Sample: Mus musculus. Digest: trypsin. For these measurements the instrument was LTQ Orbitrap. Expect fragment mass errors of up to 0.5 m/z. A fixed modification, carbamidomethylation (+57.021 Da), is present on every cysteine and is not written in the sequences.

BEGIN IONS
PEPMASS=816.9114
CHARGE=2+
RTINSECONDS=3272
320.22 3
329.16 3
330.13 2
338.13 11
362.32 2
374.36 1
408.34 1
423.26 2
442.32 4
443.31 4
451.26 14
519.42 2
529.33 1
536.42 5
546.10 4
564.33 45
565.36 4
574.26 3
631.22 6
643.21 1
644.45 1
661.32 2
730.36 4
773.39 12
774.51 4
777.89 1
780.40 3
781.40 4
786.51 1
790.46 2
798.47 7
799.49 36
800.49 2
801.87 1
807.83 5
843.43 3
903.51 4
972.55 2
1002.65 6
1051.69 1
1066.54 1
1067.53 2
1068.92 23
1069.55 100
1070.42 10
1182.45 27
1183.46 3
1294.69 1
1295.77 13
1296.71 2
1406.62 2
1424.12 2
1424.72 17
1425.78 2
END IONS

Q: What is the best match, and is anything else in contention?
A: AHEILPELVCCSAK(+6), probability 0.99

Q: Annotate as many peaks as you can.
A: 631.22 -> y5, 730.36 -> y6, 843.43 -> y7, 1069.55 -> y9, 1182.45 -> y10, 1295.77 -> y11, 1424.72 -> y12, 781.40 -> y13++, 338.13 -> b3, 451.26 -> b4, 564.33 -> b5, 661.32 -> b6, 790.46 -> b7, 903.51 -> b8, 1002.65 -> b9, 320.22 -> b3-H2O, 423.26 -> a4, 536.42 -> a5, 807.83 -> prec-H2O++, 565.36 -> b5 13C, 1070.42 -> y9 13C, 1183.46 -> y10 13C, 1296.71 -> y11 13C, 1425.78 -> y12 13C

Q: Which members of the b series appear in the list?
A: b3, b4, b5, b6, b7, b8 and b9.

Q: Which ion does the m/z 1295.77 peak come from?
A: m/z 1295.77 corresponds to y11, i.e. the last 11 residues (ILPELVCCSAK), charge 1+.

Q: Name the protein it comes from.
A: T-complex protein 1 subunit theta (Cct8, P42932), residues 139 to 152; number of other genes with the same peptide: 1.